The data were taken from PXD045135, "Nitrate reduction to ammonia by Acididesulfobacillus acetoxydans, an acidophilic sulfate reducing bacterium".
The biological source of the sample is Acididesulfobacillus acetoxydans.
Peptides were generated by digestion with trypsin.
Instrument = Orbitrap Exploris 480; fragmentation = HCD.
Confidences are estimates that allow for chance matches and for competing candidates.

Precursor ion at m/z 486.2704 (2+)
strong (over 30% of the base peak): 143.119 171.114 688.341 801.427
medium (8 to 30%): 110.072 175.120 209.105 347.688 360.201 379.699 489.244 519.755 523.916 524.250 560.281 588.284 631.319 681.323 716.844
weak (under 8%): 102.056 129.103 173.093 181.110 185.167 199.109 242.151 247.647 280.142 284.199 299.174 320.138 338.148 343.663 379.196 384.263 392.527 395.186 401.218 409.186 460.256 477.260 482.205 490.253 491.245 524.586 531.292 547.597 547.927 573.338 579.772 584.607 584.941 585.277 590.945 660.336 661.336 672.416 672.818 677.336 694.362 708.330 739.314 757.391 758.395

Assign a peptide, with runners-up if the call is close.
1. GILGAAEGQR (confidence 0.99)

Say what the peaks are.
175.120 -> y1 | 360.201 -> y3 | 489.244 -> y4 | 560.281 -> y5 | 631.319 -> y6 | 688.341 -> y7 | 801.427 -> y8 | 401.218 -> y8^2 | 171.114 -> b2 | 284.199 -> b3 | 143.119 -> a2 | 477.260 -> precursor-H2O^2 | 242.151 -> internal LGA | 102.056 -> immonium E

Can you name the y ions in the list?
y1, y3, y4, y5, y6, y7 and y8.

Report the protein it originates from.
Type II secretion system protein E (DEACI_1506, A0A8S0VX44), residues 597 to 606.

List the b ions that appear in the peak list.
b2 and b3.